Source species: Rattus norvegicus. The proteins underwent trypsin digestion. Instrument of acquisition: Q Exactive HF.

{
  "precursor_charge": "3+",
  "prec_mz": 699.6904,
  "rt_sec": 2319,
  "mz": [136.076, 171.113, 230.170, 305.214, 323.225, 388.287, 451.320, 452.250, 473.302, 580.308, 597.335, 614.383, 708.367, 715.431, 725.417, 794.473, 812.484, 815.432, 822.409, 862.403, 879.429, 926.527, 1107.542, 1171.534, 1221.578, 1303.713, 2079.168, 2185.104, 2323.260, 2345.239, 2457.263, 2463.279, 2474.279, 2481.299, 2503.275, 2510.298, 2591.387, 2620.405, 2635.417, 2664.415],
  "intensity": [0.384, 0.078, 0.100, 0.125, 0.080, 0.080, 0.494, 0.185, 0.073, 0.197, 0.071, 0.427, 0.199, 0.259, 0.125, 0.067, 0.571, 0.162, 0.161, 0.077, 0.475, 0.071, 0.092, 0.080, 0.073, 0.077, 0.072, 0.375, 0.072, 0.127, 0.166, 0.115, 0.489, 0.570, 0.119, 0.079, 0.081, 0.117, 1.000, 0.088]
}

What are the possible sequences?
[TMTpro]-M[Oxidation]QQNGYENPTYK[TMTpro]
Probability correct: 0.99

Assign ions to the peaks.
136.08 → immonium Y
305.21 → intact tag
451.32 → y1
452.25 → b1
580.31 → b2
614.38 → y2
708.37 → b3
715.43 → y3
794.47 → y4-H2O
812.48 → y4
815.43 → b5-CH4SO
822.41 → b4
862.40 → b5-NH3
879.43 → b5
926.53 → y5
1107.54 → b7-CH4SO
1171.53 → b7
1221.58 → b8-CH4SO

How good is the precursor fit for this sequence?
The m/z calculates to 699.6904, so the error is 0.0 ppm.